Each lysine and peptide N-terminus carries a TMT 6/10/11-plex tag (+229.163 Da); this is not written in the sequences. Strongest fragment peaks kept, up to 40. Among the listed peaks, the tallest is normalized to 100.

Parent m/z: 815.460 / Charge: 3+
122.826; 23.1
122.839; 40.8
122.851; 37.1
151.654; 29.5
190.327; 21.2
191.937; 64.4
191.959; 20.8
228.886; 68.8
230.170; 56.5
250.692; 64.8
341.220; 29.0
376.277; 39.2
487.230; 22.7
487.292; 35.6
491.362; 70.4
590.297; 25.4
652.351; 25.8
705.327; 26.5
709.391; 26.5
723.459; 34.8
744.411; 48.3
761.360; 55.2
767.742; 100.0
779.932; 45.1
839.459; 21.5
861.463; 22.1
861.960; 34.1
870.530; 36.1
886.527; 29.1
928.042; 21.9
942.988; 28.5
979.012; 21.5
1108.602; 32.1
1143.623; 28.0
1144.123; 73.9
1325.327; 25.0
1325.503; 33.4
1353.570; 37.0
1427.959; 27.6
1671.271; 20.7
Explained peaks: y1 at 376.277, y4 at 723.459, y5 at 886.527, y12++ at 870.530, y13++ at 928.042, b4 at 590.297, b5 at 705.327, b9++ at 652.351, b11++ at 744.411, b12++ at 779.932, b13++ at 861.463, b14++ at 942.988, whole tag at 230.170, b13++ iso1 at 861.960
Match: GTSDDKGPSIAAYYALK, probability 0.99
Chemical formula: C102[13C]12H181N22[15N]3O33; Theoretical neutral mass: 2443.3567 Da; Observed mass: 2443.358 Da; Order taken from the database: G1-D4, K6-S9, I10-A11, A15-L16

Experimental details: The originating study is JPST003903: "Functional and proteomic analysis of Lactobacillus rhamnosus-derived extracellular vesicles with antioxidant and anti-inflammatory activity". The sample was prepared from Lacticaseibacillus rhamnosus. Recorded for this sample: strain: BS-Pro-8 (KCTC 15876BP); material: bacterial vesicles (extracellular vesicles and cell-derived vesicles, pooled); method: TMT 6-plex, nano-LC C18, Orbitrap Exploris 480; tmt channels: extracellular vesicles and cell-derived vesicles. Digestion: trypsin. Tandem mass spectra were obtained by HCD.